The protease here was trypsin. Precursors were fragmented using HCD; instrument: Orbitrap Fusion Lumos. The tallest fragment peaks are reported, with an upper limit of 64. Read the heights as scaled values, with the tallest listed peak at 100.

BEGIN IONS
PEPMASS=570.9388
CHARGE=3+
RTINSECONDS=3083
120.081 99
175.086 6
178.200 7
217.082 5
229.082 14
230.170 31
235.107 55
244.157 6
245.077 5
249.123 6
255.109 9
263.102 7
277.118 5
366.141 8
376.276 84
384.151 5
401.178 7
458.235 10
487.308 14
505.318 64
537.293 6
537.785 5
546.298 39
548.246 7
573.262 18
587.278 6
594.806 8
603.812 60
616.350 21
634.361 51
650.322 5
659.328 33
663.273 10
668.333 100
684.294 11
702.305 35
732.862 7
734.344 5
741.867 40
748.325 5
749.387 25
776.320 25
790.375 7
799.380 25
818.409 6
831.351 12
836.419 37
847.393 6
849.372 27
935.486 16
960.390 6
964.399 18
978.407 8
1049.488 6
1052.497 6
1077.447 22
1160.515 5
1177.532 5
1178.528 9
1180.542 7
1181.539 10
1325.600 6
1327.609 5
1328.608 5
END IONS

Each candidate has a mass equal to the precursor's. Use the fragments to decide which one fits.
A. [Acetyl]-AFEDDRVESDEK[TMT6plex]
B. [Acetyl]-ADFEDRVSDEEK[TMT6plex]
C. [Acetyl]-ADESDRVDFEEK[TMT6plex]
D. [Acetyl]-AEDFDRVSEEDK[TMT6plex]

B - [Acetyl]-ADFEDRVSDEEK[TMT6plex]. Matched b and y ions stand at 8 for A, 14 for B, 7 for C and 8 for D.

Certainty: 0.99
Annotation: 376.276 y1; 505.318 y2; 634.361 y3; 749.387 y4; 836.419 y5; 935.486 y6; 546.298 y7 2+; 603.812 y8 2+; 668.333 y9 2+; 741.867 y10 2+; 799.380 y11 2+; 229.082 b2; 776.320 b6; 1077.447 b9; 487.308 y2-H2O; 244.157 y2-H2O 2+; 616.350 y3-H2O; 818.409 y5-H2O; 537.293 y7-H2O 2+; 537.785 y7-NH3 2+; 594.806 y8-H2O 2+; 659.328 y9-H2O 2+; 732.862 y10-H2O 2+; 790.375 y11-H2O 2+; 748.325 a6; 217.082 int. ED-CO; 235.107 int. DF-CO; 245.077 int. ED; 249.123 int. FE-CO; 263.102 int. DF; 277.118 int. FE; 401.178 int. EDR; 458.235 int. DRVS; 548.246 int. FEDR; 120.081 imm(F); 230.170 cleaved tag